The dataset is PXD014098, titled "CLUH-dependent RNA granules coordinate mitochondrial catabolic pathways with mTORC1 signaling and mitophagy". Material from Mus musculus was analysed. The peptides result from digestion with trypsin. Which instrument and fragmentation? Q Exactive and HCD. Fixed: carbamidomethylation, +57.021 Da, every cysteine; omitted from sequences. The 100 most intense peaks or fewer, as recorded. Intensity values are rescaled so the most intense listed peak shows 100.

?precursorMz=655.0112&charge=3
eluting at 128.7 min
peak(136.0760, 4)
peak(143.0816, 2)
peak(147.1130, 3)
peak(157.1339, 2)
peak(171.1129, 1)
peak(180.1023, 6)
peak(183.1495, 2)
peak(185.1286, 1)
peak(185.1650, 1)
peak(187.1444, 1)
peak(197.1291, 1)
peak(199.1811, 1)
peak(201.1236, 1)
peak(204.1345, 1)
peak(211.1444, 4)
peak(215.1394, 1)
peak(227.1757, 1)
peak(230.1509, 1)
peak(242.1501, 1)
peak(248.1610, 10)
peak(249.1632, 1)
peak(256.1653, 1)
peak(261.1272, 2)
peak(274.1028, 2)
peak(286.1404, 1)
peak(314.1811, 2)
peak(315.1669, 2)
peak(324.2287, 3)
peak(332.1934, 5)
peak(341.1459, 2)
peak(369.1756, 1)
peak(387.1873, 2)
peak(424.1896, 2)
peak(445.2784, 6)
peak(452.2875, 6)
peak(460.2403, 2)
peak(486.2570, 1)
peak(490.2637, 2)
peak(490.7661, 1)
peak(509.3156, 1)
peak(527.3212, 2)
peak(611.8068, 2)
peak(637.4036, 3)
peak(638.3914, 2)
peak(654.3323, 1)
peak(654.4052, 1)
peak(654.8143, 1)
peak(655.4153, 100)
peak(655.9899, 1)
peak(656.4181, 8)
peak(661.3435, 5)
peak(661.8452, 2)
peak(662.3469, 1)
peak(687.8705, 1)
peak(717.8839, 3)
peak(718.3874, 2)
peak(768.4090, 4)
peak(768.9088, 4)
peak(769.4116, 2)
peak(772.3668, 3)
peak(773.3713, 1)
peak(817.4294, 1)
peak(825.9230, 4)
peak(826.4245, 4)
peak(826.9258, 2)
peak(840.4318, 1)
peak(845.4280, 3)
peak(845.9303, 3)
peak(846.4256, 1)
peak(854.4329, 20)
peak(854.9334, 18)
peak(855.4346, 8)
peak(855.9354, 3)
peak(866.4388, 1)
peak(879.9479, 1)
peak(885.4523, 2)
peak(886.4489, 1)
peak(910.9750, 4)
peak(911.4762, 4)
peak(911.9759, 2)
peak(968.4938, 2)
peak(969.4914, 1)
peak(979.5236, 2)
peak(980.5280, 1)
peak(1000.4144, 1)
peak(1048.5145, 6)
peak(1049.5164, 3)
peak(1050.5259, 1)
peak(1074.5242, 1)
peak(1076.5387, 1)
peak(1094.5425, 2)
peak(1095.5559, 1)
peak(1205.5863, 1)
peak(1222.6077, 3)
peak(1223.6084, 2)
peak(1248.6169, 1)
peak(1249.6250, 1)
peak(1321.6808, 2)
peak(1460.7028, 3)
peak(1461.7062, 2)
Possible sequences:
* AAIGDTLVQDIRYSPDTK - 99%
Modifications: none
Calculated mass: 1962.0058 Da
Mass error: +3.0 ppm
Explained intensity: 44%
Protein match: Phenazine biosynthesis-like domain-containing protein 2 (Pbld2, Q9CXN7)
Protein positions: 142-159
Taxon: Mus musculus
What each peak is: Imm-Y at 136.0760, b2 at 143.0816, y1 at 147.1130, internal AI-CO at 157.1339, internal IG at 171.1129, internal AI at 185.1286, internal TL-CO at 187.1444, internal TL-H2O at 197.1291, internal TL at 215.1394, y2-H2O at 230.1509, internal AIG at 242.1501, y2 at 248.1610, y2 13C at 249.1632, b3 at 256.1653, internal GDT at 274.1028, internal IGD at 286.1404, internal IGDT at 387.1873, y4 at 460.2403, y8++ at 490.2637, y8++ 13C at 490.7661, y10++ at 611.8068, y11++ at 661.3435, y11++ 13C at 661.8452, y11++ 13C2 at 662.3469, y12++ at 717.8839, y12++ 13C at 718.3874, y13++ at 768.4090, y13++ 13C at 768.9088, y13++ 13C2 at 769.4116, y14++ at 825.9230, y14++ 13C at 826.4245, y14++ 13C2 at 826.9258, y15-H2O++ at 845.4280, y15-H2O++ 13C at 845.9303, y15-H2O++ 13C2 at 846.4256, y15++ at 854.4329, y15++ 13C at 854.9334, y15++ 13C2 at 855.4346, y15++ 13C3 at 855.9354, y7 at 866.4388, y16++ at 910.9750, y16++ 13C at 911.4762, y16++ 13C2 at 911.9759, y8 at 979.5236, y8 13C at 980.5280, y9-H2O at 1076.5387, y9 at 1094.5425, y10-NH3 at 1205.5863, y10 at 1222.6077, y10 13C at 1223.6084, y11 at 1321.6808